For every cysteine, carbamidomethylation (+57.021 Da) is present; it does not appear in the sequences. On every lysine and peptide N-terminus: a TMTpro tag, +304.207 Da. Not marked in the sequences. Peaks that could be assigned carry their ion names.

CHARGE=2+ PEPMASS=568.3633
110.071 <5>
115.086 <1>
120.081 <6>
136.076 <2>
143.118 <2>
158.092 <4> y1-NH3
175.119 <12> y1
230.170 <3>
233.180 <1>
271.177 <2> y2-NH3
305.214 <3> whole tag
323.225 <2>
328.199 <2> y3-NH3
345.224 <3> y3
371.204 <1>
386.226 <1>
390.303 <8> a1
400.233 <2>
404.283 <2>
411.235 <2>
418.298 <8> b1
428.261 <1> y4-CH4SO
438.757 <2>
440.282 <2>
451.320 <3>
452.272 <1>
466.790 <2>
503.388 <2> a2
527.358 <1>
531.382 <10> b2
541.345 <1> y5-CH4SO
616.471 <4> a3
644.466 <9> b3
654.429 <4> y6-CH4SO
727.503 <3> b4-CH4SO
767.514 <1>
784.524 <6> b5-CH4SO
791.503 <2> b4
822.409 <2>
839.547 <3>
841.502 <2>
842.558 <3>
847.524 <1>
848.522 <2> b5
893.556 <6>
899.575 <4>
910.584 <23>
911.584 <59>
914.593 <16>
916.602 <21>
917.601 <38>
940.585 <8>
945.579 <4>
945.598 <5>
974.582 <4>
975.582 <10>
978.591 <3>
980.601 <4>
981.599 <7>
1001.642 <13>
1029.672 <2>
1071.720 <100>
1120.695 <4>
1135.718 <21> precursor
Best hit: ILLM(+15.99)GLR
Reliability: 90%
PTMs: oxidation on M4; Error: +0.1 ppm; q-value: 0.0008; Measured neutral mass: 1134.712 Da; Residues whose order the peaks leave open: none

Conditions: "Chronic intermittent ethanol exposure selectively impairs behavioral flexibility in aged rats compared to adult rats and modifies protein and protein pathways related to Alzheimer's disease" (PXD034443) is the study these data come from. Sampled organism(s): Rattus norvegicus. The digesting enzyme was trypsin. Mass spectrometer used: Q Exactive HF.